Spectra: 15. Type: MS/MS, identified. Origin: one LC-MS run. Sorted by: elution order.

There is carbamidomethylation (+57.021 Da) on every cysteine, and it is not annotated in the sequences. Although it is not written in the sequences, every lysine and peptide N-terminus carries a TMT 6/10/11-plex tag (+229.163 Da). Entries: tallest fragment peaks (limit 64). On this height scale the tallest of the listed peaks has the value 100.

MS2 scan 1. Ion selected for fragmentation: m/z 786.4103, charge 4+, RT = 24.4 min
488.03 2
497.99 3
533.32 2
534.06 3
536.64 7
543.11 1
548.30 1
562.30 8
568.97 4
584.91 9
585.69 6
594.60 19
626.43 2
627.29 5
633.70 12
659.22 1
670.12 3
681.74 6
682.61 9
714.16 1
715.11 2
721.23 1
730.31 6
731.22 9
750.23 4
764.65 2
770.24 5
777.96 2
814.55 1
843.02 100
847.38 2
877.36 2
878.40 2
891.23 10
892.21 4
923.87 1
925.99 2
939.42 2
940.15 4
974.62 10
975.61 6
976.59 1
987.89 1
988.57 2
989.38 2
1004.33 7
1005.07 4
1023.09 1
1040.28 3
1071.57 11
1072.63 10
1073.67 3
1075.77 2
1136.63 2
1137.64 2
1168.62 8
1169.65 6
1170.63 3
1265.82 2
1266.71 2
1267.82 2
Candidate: LTMSAGGFAAPGHAAGGPPPPPPPLGPHSNR (high, 90%)
Theoretical neutral mass: 3141.6133 Da | Precursor mass error: -0.4 ppm | Measured neutral mass: 3141.612 Da
Matched peaks: {"y8": 877.36, "y9 +P": 974.62, "y10 +P": 1071.57, "y11 +P": 1168.62, "y11^2+": 584.91, "y12 +P": 1265.82, "y12^2+": 633.70, "b7": 847.38, "b10 +FAA": 1136.63, "b18^2+": 891.23, "y9 isotope": 975.61, "b10 isotope": 1137.64, "y11 isotope": 1169.65, "y12 isotope": 1266.71}

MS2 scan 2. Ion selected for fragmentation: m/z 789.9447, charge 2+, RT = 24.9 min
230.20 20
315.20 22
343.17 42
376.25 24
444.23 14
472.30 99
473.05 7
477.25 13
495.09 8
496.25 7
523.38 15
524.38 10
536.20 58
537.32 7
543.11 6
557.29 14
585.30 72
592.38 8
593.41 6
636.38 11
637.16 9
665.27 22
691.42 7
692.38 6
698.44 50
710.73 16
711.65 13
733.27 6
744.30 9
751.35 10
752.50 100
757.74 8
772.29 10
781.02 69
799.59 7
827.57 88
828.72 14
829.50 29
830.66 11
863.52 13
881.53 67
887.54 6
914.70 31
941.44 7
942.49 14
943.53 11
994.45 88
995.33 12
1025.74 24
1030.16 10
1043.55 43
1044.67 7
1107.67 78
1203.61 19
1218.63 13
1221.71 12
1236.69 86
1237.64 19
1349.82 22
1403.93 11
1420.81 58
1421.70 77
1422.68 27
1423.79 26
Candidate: IEILESECK (very high, 99%)
Theoretical neutral mass: 1577.8740 Da | Precursor mass error: +0.5 ppm | Measured neutral mass: 1577.875 Da
Matched peaks: {"y1 +K": 376.25, "y2 +C": 536.20, "y3 +E": 665.27, "y4 +S": 752.50, "y5 +E": 881.53, "y6 +L": 994.45, "y7 +I": 1107.67, "y8 +E": 1236.69, "b1 +I": 343.17, "b2 +E": 472.30, "b3 +I": 585.30, "b4 +L": 698.44, "b5 +E": 827.57, "b6 +S": 914.70, "b7 +E": 1043.55, "b8 +C": 1203.61, "y8-18": 1218.63, "a1": 315.20, "a2": 444.23, "a3": 557.29, "a5": 799.59, "precursor-18^2+": 781.02, "y2 isotope": 537.32, "b5 isotope": 828.72, "y6 isotope": 995.33, "b7 isotope": 1044.67, "y8 isotope": 1237.64}

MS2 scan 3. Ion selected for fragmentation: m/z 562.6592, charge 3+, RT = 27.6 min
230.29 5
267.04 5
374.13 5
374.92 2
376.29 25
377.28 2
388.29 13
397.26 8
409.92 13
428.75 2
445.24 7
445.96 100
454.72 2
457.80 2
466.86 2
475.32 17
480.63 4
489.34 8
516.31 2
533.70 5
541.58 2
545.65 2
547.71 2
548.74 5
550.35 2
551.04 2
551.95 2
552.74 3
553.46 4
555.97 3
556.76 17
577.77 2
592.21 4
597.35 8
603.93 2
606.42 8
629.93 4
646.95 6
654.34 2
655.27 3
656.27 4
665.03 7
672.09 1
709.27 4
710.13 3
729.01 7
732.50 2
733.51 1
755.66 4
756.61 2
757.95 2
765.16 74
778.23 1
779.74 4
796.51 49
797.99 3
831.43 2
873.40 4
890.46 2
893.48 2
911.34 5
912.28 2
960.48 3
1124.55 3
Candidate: FRIEDSFSVK (very high, 99%)
Theoretical neutral mass: 1684.9554 Da | Precursor mass error: +0.2 ppm | Measured neutral mass: 1684.956 Da
Matched peaks: {"y1 +K": 376.29, "y2 +V": 475.32, "y5 +SFS": 796.51, "b4^2+": 388.29, "b5 +D": 890.46, "b5^2+": 445.96, "b6^2+ +S": 489.34, "b7 +F": 1124.55, "b8^2+ +S": 606.42, "b6-17": 960.48, "b8-18^2+": 597.35, "precursor-18^3+": 556.76}

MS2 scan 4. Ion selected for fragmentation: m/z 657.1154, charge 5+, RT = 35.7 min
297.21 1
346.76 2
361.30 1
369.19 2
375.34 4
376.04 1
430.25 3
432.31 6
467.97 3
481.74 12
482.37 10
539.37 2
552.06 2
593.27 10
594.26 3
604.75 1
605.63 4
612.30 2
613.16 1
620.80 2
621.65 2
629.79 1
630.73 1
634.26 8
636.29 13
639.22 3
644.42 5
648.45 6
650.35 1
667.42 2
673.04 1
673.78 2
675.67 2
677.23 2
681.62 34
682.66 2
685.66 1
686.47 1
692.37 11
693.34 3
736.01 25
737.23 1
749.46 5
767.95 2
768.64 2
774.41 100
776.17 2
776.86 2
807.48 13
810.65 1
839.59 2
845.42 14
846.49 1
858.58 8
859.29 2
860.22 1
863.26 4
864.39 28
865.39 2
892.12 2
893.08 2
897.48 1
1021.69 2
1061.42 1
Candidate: SIYVGNVDYGATAEELEAHFHGCGSVNR (high, 90%)
Theoretical neutral mass: 3280.5410 Da | Precursor mass error: -0.1 ppm | Measured neutral mass: 3280.541 Da
Matched peaks: {"y19^3+": 681.62, "y20^3+ +Y": 736.01, "y21^3+ +D": 774.41, "b2 +SI": 430.25, "b3 +Y": 593.27, "b7^2+": 481.74, "y6 or b4": 692.37, "b22^3+ or y24^3+": 864.39, "b3 isotope": 594.26}

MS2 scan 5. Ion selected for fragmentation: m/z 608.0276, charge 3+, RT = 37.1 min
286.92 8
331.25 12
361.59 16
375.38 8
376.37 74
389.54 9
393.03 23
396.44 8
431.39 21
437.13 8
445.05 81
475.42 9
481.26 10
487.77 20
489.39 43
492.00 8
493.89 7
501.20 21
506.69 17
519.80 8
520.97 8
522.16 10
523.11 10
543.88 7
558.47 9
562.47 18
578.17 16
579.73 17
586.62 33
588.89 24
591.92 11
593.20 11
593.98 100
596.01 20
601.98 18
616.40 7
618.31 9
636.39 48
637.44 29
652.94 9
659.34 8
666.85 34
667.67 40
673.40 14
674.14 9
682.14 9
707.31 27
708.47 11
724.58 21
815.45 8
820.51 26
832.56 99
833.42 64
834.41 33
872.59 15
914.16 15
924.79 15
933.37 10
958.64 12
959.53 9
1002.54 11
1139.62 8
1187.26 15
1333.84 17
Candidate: MNREEILAFIK (very high, 99%)
Theoretical neutral mass: 1821.0588 Da | Precursor mass error: +1.2 ppm | Measured neutral mass: 1821.061 Da
Matched peaks: {"y1 +K": 376.37, "y2 +I": 489.39, "y3 +F": 636.39, "y4 +A": 707.31, "y5 +L": 820.51, "b2 +MN": 475.42, "b5^2+ +REE": 445.05, "b6 +I": 1002.54, "b7^2+ +L": 558.47, "b8^2+ +A": 593.98, "b9 +F": 1333.84, "b9^2+": 667.67, "y4 isotope": 708.47}

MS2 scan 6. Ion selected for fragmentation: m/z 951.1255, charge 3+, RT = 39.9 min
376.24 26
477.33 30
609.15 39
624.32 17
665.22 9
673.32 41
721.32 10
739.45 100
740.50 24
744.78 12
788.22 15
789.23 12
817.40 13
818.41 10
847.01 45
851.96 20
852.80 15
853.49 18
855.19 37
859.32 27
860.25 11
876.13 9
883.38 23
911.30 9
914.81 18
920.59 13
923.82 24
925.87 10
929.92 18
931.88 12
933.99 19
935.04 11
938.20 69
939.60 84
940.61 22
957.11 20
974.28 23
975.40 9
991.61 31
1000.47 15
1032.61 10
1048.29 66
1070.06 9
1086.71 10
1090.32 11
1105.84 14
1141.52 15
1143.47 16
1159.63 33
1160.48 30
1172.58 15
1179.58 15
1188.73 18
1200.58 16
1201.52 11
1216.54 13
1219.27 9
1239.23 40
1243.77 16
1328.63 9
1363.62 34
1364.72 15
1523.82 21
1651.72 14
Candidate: SQDIDADGQGFCQGGFSIDFTK (very high, 99%)
Theoretical neutral mass: 2850.3536 Da | Precursor mass error: +0.4 ppm | Measured neutral mass: 2850.355 Da
Matched peaks: {"y1 +K": 376.24, "y2 +T": 477.33, "y3 +F": 624.32, "y4 +D": 739.45, "y7 +FSI": 1086.71, "y8 +G": 1143.47, "y9 +G": 1200.58, "y10 +Q": 1328.63, "y11^2+ +C": 744.78, "y13^2+ +GF": 847.01, "y14^2+ +Q": 911.30, "y17^2+ +ADG": 1032.61, "y18^2+ +D": 1090.32, "b4": 673.32, "b5 +D": 788.22, "b6 +A": 859.32, "b7 +D": 974.28, "b9 +GQ": 1159.63, "b10 +G": 1216.54, "b11 +F": 1363.62, "b12 +C": 1523.82, "b13 +Q": 1651.72, "b14^2+ +G": 855.19, "b15^2+ +G": 883.38, "b16^2+ +F": 957.11, "b17^2+ +S": 1000.47, "y4-18": 721.32, "b9-18": 1141.52, "b13-18^2+": 817.40, "b17-18^2+": 991.61, "b18-18^2+": 1048.29, "y6 or y15^2+": 939.60, "y4 isotope": 740.50, "b6 isotope": 860.25, "b7 isotope": 975.40, "b9 isotope": 1160.48, "y9 isotope": 1201.52, "b11 isotope": 1364.72}

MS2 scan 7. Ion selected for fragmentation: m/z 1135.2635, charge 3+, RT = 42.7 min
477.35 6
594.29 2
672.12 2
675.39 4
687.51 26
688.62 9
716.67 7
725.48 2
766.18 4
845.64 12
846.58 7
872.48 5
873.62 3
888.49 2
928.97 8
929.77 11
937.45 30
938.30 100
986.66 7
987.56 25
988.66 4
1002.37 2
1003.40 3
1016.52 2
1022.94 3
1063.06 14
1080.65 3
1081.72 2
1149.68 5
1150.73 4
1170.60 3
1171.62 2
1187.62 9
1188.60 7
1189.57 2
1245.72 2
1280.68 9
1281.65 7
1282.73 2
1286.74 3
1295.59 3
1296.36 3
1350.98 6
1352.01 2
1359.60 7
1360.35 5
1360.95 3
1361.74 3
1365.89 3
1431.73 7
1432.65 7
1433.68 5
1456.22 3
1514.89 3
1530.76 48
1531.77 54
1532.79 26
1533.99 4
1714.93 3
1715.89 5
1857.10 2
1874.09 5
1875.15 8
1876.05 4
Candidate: M(+15.99)GQLGLGNQTDAVPSPAQIMYNGQPITK (very high, 99%)
Theoretical neutral mass: 3402.7681 Da | Precursor mass error: +0.2 ppm | Measured neutral mass: 3402.769 Da
Matched peaks: {"y2 +TK": 477.35, "y4 +PI": 687.51, "y6 +GQ": 872.48, "y7 +N": 986.66, "y8 +Y": 1149.68, "y9 +M": 1280.68, "y15": 1874.09, "y15^2+": 937.45, "b4": 675.39, "b8": 1016.52, "b10 +QT": 1245.72, "b12 +DA": 1431.73, "b13 +V": 1530.76, "b15 +PS": 1714.93, "y13^2+ or b6": 845.64, "y4 isotope": 688.62, "y6 isotope": 873.62, "y8 isotope": 1150.73, "y9 isotope": 1281.65, "b12 isotope": 1432.65, "b13 isotope": 1531.77}

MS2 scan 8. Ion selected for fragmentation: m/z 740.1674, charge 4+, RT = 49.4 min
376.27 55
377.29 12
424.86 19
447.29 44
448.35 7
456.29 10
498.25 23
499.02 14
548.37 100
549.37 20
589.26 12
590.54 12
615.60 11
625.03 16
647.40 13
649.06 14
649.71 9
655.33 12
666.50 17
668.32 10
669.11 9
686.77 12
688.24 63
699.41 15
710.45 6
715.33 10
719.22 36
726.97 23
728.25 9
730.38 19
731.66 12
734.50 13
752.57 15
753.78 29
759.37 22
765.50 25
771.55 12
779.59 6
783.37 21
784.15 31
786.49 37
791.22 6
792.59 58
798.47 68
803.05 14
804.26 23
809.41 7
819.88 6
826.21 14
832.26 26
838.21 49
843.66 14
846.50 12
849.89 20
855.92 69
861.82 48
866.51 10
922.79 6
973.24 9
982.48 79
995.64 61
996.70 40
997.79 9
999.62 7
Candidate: ILPISLEPSSSTEPTQSNLSVTAK (very high, 99%)
Theoretical neutral mass: 2956.6374 Da | Precursor mass error: +1.0 ppm | Measured neutral mass: 2956.640 Da
Matched peaks: {"y1 +K": 376.27, "y2 +A": 447.29, "y3 +T": 548.37, "y4 +V": 647.40, "y5 +S": 734.50, "y12^2+": 752.57, "y13^2+ +T": 803.05, "y14^2+ +S": 846.50, "y17^2+ +PSS": 982.48, "b2 +IL": 456.29, "b4 +PI": 666.50, "b6 +SL": 866.51, "b7 +E": 995.64, "b13^2+": 792.59, "y1 isotope": 377.29, "y2 isotope": 448.35, "y3 isotope": 549.37, "b7 isotope": 996.70}

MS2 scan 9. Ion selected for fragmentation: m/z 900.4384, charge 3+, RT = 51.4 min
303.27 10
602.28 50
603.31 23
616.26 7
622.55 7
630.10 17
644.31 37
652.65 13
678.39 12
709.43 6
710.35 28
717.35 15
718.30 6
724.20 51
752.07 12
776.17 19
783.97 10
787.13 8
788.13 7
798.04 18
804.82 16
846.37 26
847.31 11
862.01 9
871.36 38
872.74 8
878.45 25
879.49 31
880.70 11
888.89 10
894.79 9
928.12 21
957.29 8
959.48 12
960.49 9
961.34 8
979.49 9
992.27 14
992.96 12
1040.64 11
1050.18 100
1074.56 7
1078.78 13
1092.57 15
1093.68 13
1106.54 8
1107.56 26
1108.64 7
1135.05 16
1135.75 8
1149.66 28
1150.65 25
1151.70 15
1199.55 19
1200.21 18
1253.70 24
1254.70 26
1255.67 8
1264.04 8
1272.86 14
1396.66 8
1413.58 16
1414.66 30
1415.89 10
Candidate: DTIGFDTLGHCFFLEDGIEQR (very high, 99%)
Theoretical neutral mass: 2698.2900 Da | Precursor mass error: +1.2 ppm | Measured neutral mass: 2698.293 Da
Matched peaks: {"y2 +QR": 303.27, "y5 +GIE": 602.28, "y6 +D": 717.35, "y7 +E": 846.37, "y8 +L": 959.48, "y9 +F": 1106.54, "y10 +F": 1253.70, "y11 +C": 1413.58, "y12^2+ +H": 776.17, "y13^2+ +G": 804.82, "y19^3+": 752.07, "b4": 616.26, "b6 +FD": 878.45, "b7 +T": 979.49, "b8 +L": 1092.57, "b9 +G": 1149.66, "b10^2+ +H": 644.31, "b11^2+ +C": 724.20, "b13^2+ +FF": 871.36, "b15^2+ +LE": 992.27, "b19^2+": 1199.55, "b8-18": 1074.56, "b13-18^2+": 862.01, "b16-18^2+": 1040.64, "precursor-18^3+": 894.79, "y5 isotope": 603.31, "y6 isotope": 718.30, "y7 isotope": 847.31, "y8 isotope": 960.49, "b8 isotope": 1093.68, "b9 isotope": 1150.65}

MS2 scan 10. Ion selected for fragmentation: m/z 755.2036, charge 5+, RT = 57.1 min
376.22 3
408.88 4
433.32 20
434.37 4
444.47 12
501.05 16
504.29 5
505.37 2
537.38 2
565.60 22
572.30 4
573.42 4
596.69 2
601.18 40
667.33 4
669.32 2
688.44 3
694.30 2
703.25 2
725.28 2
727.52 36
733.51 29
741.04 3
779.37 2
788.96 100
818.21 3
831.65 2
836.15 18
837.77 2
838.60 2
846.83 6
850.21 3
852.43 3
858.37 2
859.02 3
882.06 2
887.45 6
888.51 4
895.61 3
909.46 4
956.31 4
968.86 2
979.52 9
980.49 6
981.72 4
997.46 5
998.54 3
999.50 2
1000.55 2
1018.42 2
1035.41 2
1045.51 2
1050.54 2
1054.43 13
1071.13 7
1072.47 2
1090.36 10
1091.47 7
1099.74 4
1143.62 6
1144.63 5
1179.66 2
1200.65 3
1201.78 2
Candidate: CGQQLAIEAPVDADLVSTVPESATPAALAYAGK (high, 90%)
Theoretical neutral mass: 3770.9806 Da | Precursor mass error: +0.3 ppm | Measured neutral mass: 3770.982 Da
Matched peaks: {"y1 +K": 376.22, "y2 +G": 433.32, "y3 +A": 504.29, "y4 +Y": 667.33, "b4": 703.25, "b6 +LA": 887.45, "b6^2+": 444.47, "b7^2+ +I": 501.05, "b8^2+ +E": 565.60, "b9 +A": 1200.65, "b9^2+": 601.18, "y2 isotope": 434.37, "y3 isotope": 505.37, "b9 isotope": 1201.78}

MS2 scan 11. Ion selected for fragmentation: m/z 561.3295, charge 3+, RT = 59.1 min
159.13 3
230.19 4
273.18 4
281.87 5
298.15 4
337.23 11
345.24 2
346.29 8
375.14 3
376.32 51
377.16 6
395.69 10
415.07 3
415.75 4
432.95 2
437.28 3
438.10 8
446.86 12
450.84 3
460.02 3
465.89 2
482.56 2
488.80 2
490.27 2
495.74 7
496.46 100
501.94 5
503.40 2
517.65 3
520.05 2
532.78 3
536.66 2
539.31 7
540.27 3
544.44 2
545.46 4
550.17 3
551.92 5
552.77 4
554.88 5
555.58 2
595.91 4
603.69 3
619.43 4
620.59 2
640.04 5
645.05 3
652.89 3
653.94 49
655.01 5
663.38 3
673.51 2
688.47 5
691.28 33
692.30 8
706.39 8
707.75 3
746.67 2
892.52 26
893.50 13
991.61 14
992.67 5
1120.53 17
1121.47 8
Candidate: LYLSWVEWK (very high, 99%)
Theoretical neutral mass: 1680.9645 Da | Precursor mass error: +1.3 ppm | Measured neutral mass: 1680.967 Da
Matched peaks: {"y1 +K": 376.32, "y3 +EW": 691.28, "y3^2+": 346.29, "y4^2+ +V": 395.69, "y5^2+ +W": 488.80, "b3 +LYL": 619.43, "b4 +S": 706.39, "b5 +W": 892.52, "b5^2+": 446.86, "b6 +V": 991.61, "b6^2+": 496.46, "b7 +E": 1120.53, "b8^2+ +W": 653.94, "immonium W": 159.13, "y1 isotope": 377.16, "b3 isotope": 620.59, "y3 isotope": 692.30, "b5 isotope": 893.50, "b6 isotope": 992.67, "b7 isotope": 1121.47}

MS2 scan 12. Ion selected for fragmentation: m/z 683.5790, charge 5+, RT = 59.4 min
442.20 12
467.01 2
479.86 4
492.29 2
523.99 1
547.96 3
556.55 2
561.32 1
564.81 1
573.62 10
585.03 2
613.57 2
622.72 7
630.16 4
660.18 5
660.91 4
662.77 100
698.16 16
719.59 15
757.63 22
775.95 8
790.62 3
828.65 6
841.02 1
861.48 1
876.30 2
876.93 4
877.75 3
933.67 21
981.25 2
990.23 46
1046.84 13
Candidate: NLSSDDANVLVWHALLLPDQPPYHLK (high, 90%)
Theoretical neutral mass: 3412.8549 Da | Precursor mass error: +1.1 ppm | Measured neutral mass: 3412.859 Da
Matched peaks: {"y7^2+": 556.55, "y9^2+ +PD": 662.77, "y11^2+ +LL": 775.95, "b9^2+": 573.62}

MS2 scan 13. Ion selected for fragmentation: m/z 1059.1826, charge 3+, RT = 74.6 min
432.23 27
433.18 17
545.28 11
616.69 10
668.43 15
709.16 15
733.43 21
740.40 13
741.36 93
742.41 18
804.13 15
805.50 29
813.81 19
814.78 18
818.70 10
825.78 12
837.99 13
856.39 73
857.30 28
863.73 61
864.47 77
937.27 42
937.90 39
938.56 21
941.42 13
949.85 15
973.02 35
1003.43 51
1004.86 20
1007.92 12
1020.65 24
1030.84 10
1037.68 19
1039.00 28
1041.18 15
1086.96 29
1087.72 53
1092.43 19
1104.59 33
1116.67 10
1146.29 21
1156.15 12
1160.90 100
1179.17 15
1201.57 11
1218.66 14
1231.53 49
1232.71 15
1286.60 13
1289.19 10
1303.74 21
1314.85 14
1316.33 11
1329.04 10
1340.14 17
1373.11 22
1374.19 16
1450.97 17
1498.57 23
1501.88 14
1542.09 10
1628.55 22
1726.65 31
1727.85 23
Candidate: TVGM(+15.99)VAGDEETYEVFADLFDPVIQER (high, 90%)
Theoretical neutral mass: 3174.5270 Da | Precursor mass error: -0.3 ppm | Measured neutral mass: 3174.526 Da
Matched peaks: {"y3 +QER": 432.23, "y4 +I": 545.28, "y6 +PV": 741.36, "y7 +D": 856.39, "y8 +F": 1003.43, "y9 +L": 1116.67, "y10 +D": 1231.53, "b5": 733.43, "b11^2+": 668.43, "b12 +Y": 1498.57, "b14 +EV": 1726.65, "b14^2+": 863.73, "b15^2+ +F": 937.27, "b16^2+ +A": 973.02, "b17^2+ +D": 1030.84, "b18^2+ +L": 1086.96, "b19^2+ +F": 1160.90, "b22^2+ +DPV": 1316.33, "b23^2+ +I": 1373.11, "b13-18^2+": 805.50, "y6 isotope": 742.41, "y7 isotope": 857.30, "y10 isotope": 1232.71, "b14 isotope": 1727.85}

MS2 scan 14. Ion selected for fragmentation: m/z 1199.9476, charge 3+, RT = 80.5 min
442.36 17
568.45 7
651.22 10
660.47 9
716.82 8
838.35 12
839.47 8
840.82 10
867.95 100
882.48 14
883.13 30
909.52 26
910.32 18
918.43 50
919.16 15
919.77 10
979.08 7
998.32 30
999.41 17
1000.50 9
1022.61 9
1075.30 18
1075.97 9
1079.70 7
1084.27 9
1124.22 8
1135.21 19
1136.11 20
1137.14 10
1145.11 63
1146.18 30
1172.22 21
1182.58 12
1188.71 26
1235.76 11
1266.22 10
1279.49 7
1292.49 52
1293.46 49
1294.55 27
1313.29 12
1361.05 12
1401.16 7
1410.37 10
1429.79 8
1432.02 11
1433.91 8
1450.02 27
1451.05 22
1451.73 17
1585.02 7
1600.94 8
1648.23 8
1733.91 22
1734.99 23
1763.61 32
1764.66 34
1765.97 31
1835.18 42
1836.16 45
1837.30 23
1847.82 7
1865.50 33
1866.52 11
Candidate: LVPLQIQLTTLGNLTPSSTVFFCCDMQER (high, 90%)
Theoretical neutral mass: 3596.8244 Da | Precursor mass error: -0.9 ppm | Measured neutral mass: 3596.821 Da
Matched peaks: {"y6": 838.35, "y7 +C": 998.32, "y9 +FF": 1292.49, "y14": 1763.61, "y14^2+": 882.48, "y18^2+": 1075.30, "b2 +LV": 442.36, "b9": 1235.76, "b11 +TL": 1450.02, "b14 +GNL": 1733.91, "b14^2+": 867.95, "b15 +T": 1835.18, "b15^2+": 918.43, "b27^2+": 1648.23, "y15-17": 1847.82, "b11-18": 1432.02, "b24-18^2+": 1451.73, "y8 or b20-18^2+": 1145.11, "y7 isotope": 999.41, "y9 isotope": 1293.46, "b11 isotope": 1451.05, "b14 isotope": 1734.99, "y14 isotope": 1764.66, "b15 isotope": 1836.16}

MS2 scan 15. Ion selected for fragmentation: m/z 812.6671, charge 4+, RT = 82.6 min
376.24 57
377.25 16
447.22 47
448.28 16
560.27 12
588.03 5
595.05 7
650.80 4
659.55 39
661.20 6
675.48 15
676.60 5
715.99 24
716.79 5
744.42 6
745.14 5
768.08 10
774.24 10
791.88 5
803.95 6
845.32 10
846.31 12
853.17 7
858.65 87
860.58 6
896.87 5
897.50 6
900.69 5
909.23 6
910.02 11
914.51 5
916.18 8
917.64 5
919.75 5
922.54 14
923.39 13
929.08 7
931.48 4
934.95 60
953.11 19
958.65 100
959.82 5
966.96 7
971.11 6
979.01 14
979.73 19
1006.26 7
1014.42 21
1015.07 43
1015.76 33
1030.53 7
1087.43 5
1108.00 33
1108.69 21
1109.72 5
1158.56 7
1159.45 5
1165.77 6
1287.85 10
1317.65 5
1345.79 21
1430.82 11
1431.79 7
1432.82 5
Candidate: SLQENEEEEIGNLELAWDMLDLAK (high, 90%)
Theoretical neutral mass: 3246.6372 Da | Precursor mass error: +0.7 ppm | Measured neutral mass: 3246.639 Da
Matched peaks: {"y1 +K": 376.24, "y2 +A": 447.22, "y3 +L": 560.27, "y4 +D": 675.48, "y16^2+": 1030.53, "y21^2+": 1345.79, "b9": 1317.65, "b10 +I": 1430.82, "b10^2+": 715.99, "b14^2+": 922.54, "b15^2+ +L": 979.01, "b16^2+ +A": 1014.42, "b17^2+ +W": 1108.00, "y1 isotope": 377.25, "y2 isotope": 448.28, "y4 isotope": 676.60, "b10 isotope": 1431.79}

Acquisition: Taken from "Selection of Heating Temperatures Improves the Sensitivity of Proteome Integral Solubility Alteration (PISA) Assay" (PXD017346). The biological material was derived from Homo sapiens. Lysates reduced (TCEP), alkylated (iodoacetamide), SP3 on-bead Lys-C/trypsin digestion, TMT labelling, pooling, high-pH reversed-phase fractionation into 24 fractions; LC-MS/MS with FAIMS on Orbitrap Fusion. Recorded for this sample: material: cell line lysate. Peptides were generated by digestion with trypsin. Instrument: Orbitrap Fusion, CID. Low-resolution MS/MS; allow 0.5 m/z on fragment masses.